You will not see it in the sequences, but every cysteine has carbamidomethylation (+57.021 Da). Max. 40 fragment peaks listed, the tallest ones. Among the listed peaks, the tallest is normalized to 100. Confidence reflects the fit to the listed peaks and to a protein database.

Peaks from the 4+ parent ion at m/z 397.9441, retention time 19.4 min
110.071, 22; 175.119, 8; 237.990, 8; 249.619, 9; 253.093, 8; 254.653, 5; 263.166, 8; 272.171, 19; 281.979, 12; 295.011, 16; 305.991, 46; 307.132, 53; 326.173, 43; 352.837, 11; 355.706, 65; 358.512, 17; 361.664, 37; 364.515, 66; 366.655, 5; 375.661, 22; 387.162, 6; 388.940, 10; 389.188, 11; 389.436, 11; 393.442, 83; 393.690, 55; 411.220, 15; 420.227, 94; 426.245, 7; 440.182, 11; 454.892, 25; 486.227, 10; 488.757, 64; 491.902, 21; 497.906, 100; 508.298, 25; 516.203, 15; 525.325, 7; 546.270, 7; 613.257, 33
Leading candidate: PERDDHEGQPRPR, probability 0.99
Mods: none
Elemental formula: C64H101N25O23
Precursor mass error: -1.8 ppm
Intensity explained: 80%
Backbone bonds with an ion: 9 of 12
Protein's organism: Homo sapiens
Order not fixed by the main ion series: R3-D4, G8-Q9, P10-R11
Peak assignments: {"110.071": "immonium H", "175.119": "y1+", "249.619": "b4++", "253.093": "internal DH", "254.653": "y4-NH3++", "263.166": "y4++", "272.171": "y2+", "307.132": "b5++", "326.173": "y8+++", "355.706": "y6++", "364.515": "y9+++", "366.655": "b6-H2O++", "375.661": "b6++", "387.162": "internal RDD", "393.442": "parent-H2O++++", "393.690": "parent-NH3++++", "411.220": "y7-H2O++", "420.227": "y7++", "440.182": "b7++", "454.892": "y11+++", "488.757": "y8++", "497.906": "y12+++", "508.298": "y4-NH3+", "516.203": "internal ERDD", "525.325": "y4+", "546.270": "y9++", "613.257": "b5+"}

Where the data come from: Organism: Homo sapiens. Fragmentation mode: HCD.